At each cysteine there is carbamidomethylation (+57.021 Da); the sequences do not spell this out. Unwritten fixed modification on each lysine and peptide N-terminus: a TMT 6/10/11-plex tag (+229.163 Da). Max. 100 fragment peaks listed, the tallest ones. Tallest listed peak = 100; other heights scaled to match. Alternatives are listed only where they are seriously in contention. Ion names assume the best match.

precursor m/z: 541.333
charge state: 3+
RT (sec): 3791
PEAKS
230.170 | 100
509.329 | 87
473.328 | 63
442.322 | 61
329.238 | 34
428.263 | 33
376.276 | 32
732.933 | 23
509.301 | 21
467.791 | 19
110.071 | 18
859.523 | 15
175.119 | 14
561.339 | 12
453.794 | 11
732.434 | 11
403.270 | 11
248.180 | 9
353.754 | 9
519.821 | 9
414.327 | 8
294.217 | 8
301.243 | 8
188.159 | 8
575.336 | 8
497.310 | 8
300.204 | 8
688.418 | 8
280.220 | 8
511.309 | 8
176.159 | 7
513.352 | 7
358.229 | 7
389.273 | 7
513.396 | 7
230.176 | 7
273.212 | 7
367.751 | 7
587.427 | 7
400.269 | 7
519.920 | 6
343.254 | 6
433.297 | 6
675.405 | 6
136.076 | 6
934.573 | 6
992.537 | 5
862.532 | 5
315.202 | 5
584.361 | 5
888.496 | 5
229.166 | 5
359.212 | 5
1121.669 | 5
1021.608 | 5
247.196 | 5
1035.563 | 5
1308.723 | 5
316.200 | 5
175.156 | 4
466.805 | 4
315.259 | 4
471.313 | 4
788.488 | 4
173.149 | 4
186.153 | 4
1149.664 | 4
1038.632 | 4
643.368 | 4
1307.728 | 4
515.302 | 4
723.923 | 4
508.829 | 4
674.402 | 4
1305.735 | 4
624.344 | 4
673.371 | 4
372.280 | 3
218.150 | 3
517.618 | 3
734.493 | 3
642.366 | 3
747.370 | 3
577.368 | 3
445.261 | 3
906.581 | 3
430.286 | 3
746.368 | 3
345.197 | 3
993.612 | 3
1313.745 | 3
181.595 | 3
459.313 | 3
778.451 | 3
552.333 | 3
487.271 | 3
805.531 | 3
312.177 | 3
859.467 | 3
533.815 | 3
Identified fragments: y1 +K = 376.276 | y2 +P = 473.328 | y4 +SQ = 688.418 | y6 +AE = 888.496 | y7 +F = 1035.563 | b1 +K = 587.427 | b1++ = 294.217 | b2 +F = 734.493 | b2++ = 367.751 | b3 +A = 805.531 | b3++ = 403.270 | b4 +E = 934.573 | b4++ = 467.791 | b5 +S = 1021.608 | b5++ = 511.309 | b6 +Q = 1149.664 | b6++ = 575.336 | y3-NH3 = 584.361 | a4 = 906.581 | a5 = 993.612 | a6 = 1121.669 | whole tag = 230.170
Possible sequences:
#1 KFAESQPK, high, 99%
Formula: C66[13C]12H127N14[15N]3O19
Calculated mass: 1620.9808 Da
Matched intensity: 32%
Cleavages seen: 7 of 7
Residues whose order the peaks leave open: none

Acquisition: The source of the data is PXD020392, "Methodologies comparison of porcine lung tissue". Species of origin: Sus scrofa domesticus. Sample details: material: lung tissue; tmt mix: control and hydrogen sulfide inhalation lung samples; fraction: fraction 4. enzyme=trypsin. How were the spectra acquired? On Orbitrap Fusion Lumos, using HCD.